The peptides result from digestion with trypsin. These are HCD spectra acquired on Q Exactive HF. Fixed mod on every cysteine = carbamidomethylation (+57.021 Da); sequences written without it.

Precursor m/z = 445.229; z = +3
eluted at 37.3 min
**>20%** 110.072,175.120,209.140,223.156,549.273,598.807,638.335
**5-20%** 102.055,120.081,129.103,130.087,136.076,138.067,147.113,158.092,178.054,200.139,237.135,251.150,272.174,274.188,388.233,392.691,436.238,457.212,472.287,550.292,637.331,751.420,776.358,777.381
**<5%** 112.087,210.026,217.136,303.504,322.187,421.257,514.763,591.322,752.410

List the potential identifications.
HVFREDEVFR
Certainty: almost certain, 99%

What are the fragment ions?
110.072 = Imm-H, 598.807 = y9^2, 549.273 = y8^2, 209.140 = a2, 175.120 = y1, 120.081 = Imm-F, 237.135 = b2, 392.691 = b6^2, 102.055 = Imm-E, 158.092 = y1-NH3, 457.212 = b7^2, 776.358 = y6-H2O, 322.187 = y2, 421.257 = y3, 112.087 = Imm-R-NH3

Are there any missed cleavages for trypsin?
Uncut after R4; total 1.